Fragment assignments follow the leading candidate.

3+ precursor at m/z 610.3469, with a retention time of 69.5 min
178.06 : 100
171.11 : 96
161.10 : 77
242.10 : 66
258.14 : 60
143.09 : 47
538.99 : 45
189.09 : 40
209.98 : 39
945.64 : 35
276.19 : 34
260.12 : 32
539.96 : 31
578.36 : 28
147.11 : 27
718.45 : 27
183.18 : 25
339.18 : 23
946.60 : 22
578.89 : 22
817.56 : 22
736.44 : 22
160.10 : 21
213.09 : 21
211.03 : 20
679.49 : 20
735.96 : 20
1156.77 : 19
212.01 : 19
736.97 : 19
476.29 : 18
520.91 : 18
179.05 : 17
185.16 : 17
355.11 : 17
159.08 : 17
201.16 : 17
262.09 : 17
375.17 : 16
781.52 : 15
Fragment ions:
147.11 → y1+
161.10 → a2+
171.11 → b2-H2O+
189.09 → b2+
242.10 → b3-H2O+
260.12 → b3+
276.19 → y2+
375.17 → y3+
476.29 → y4+
520.91 → y9-H2O++
578.36 → y10++
679.49 → y12++
718.45 → y6+
735.96 → y13++
817.56 → y7+
945.64 → y8+
946.60 → y8+ M+1
Sequence: TSAVLSDPLKVELTVEK
How sure: 99%
Could also be: none
Modifications: none | Elemental formula: C81H141N19O28 | Error: -0.3 ppm | Bonds covered: 12 of 16 | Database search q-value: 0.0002 | Measured neutral mass: 1828.019 Da | Order not shown by the fragments: T1-S2, S6-D7, P8-L9, E12-L13

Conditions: Proteolysis: trypsin. Fragmentation was done with HCD. Fragment tolerance: 0.5 m/z.